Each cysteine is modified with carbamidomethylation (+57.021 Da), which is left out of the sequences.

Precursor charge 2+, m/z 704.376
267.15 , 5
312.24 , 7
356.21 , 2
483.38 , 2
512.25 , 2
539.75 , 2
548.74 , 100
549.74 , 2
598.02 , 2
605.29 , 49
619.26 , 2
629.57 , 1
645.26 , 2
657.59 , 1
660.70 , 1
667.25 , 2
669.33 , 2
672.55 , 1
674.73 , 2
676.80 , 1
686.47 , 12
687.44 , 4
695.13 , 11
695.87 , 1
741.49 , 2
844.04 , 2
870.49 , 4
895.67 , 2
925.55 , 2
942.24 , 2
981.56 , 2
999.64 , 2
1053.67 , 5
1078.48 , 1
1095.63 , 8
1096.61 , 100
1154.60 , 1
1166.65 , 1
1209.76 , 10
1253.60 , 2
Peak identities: y4 (483.38), y7 +EEE (870.49), y8 +E (999.64), y9 +P (1096.61), y9++ (548.74), y10 +I (1209.76), y10++ (605.29), b3 +VVI (312.24), b8 (925.55), b10 +TQ (1154.60), b11 +V (1253.60), y8-H2O (981.56), y9-H2O++ (539.75), p-H2O++ (695.13)
Candidates, best first:
1. VVIPEEEETQVK(+8): almost certain
Mods: a heavy SILAC label on K12 | Calculated monoisotopic mass: 1406.7384 Da | Matched intensity: 81% | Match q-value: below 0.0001 | Taxon: Staphylococcus aureus | Stretches of unproven order: T9-Q10

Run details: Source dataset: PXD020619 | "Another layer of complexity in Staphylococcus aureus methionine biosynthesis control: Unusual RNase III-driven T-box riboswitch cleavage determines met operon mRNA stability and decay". The biological material was derived from Staphylococcus aureus subsp. aureus str. Newman. Cleaved with trypsin. Dissociation method: CID. Fragment masses are of low resolution, good to about 0.5 m/z.